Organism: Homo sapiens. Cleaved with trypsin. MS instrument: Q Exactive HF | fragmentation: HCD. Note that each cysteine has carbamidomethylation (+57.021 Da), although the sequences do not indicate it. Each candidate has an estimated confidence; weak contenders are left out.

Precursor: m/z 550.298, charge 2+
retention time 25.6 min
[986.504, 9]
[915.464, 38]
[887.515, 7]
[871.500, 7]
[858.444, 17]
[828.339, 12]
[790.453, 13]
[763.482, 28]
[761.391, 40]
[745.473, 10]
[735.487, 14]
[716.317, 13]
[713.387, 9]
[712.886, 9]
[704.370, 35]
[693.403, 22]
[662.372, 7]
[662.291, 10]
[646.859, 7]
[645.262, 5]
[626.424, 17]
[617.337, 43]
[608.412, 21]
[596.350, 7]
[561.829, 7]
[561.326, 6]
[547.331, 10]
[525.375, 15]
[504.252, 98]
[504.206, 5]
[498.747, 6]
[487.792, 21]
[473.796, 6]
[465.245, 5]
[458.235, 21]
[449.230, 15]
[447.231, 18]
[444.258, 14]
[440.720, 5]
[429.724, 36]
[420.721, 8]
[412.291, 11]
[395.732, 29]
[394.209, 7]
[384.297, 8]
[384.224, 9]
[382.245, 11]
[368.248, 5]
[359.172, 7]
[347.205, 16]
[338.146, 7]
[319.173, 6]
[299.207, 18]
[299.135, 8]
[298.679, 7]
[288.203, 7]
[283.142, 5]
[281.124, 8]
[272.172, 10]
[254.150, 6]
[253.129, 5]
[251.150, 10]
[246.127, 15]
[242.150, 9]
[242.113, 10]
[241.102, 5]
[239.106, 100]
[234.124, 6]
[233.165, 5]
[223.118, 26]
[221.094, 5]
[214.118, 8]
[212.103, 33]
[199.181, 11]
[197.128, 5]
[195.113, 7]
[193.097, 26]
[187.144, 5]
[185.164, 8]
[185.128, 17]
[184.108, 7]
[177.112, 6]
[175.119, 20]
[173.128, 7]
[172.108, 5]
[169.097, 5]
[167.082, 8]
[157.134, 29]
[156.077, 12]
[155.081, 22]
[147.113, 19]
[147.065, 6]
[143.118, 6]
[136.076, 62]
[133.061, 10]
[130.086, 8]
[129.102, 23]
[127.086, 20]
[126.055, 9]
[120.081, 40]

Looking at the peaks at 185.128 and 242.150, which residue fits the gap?
Gap: 57.022 | Match: glycine (G) | Residue mass: 57.021

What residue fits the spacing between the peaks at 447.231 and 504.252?
A difference of 57.021 is observed; it matches glycine (G), residue mass 57.021.

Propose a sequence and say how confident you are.
  LAGPGSLGGASGR (confidence 99%)

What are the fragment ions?
175.119 (y1 +R); 319.173 (y3 +SG); 447.231 (y5 +GA); 504.252 (y6 +G); 617.337 (y7 +L); 704.370 (y8 +S); 761.391 (y9 +G); 858.444 (y10 +P); 429.724 (y10^2+); 915.464 (y11 +G); 458.235 (y11^2+); 986.504 (y12 +A); 185.128 (b2 +LA); 242.150 (b3 +G); 420.721 (y10-18^2+); 449.230 (y11-18^2+); 465.245 (b6-18); 157.134 (a2); 212.103 (int(GPG)); 242.113 (int(PGS)); 283.142 (int(AGPG)); 299.135 (int(GPGS))

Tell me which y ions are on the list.
y1, y3, y5, y6, y7, y8, y9, y10, y11 and y12.